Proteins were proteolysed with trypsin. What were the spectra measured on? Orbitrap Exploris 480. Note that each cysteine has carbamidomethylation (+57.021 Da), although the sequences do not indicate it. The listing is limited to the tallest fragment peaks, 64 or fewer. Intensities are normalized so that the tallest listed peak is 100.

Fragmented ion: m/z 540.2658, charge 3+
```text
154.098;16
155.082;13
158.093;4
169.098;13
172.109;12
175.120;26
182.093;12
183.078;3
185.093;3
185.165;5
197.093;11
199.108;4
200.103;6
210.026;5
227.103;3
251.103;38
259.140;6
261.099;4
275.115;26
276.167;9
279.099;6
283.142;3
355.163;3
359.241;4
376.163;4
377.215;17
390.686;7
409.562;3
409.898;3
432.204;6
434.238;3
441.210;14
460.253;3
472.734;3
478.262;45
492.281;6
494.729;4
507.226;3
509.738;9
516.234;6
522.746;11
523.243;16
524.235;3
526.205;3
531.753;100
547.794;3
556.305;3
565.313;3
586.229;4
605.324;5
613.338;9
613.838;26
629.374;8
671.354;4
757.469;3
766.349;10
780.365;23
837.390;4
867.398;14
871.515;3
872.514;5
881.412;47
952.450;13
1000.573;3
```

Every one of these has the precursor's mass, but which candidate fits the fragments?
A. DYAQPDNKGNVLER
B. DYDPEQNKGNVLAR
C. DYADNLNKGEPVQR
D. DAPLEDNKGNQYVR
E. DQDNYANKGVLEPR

Candidate B: DYDPEQNKGNVLAR.

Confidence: 0.99
Interpreted peaks:
mz,ion
158.093,y1-NH3+
175.120,y1+
251.103,a2+
279.099,b2+
359.241,y3+
613.338,y11++
629.374,y6+
757.469,y7+
871.515,y8+